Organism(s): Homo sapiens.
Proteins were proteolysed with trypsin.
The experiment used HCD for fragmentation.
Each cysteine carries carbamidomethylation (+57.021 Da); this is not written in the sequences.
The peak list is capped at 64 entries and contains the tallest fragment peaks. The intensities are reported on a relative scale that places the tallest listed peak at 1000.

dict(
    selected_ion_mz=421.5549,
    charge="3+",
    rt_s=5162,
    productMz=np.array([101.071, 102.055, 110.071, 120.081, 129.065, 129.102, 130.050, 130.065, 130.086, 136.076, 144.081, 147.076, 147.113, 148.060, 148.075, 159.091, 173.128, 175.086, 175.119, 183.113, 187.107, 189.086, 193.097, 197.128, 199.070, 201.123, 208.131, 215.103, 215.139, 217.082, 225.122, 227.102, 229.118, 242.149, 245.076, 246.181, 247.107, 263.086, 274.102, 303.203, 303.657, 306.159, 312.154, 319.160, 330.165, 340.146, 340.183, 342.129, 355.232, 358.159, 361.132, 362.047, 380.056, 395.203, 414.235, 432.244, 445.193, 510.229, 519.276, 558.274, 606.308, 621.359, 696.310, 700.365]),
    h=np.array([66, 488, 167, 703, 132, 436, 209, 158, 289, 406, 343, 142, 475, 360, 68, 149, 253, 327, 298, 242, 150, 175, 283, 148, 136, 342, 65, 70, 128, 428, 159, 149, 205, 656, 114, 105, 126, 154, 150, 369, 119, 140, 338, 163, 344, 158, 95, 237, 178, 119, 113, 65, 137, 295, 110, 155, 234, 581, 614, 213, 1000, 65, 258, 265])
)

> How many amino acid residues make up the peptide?
Residue count: 12.

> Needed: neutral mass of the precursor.
First m/z − 1.00728, then × 3: 1261.643 Da.

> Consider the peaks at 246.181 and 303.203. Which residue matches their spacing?
Peak-to-peak difference 57.022; matches glycine (G), residue mass 57.021.

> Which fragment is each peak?
147.113 → y1
246.181 → y2
303.203 → y3
432.244 → y4
519.276 → y5
606.308 → y6
303.657 → y6(2+)
201.123 → b2
330.165 → b3
558.274 → b5
129.102 → y1-H2O
130.086 → y1-NH3
414.235 → y4-H2O
183.113 → b2-H2O
312.154 → b3-H2O
173.128 → a2
274.102 → internal SEG
358.159 → internal EID
361.132 → internal SSEG
445.193 → internal SEID
102.055 → E immonium

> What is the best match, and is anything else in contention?
LSEIDVSSEGVK
Confidence in the match: confident, 99%
Lower-ranked matches: -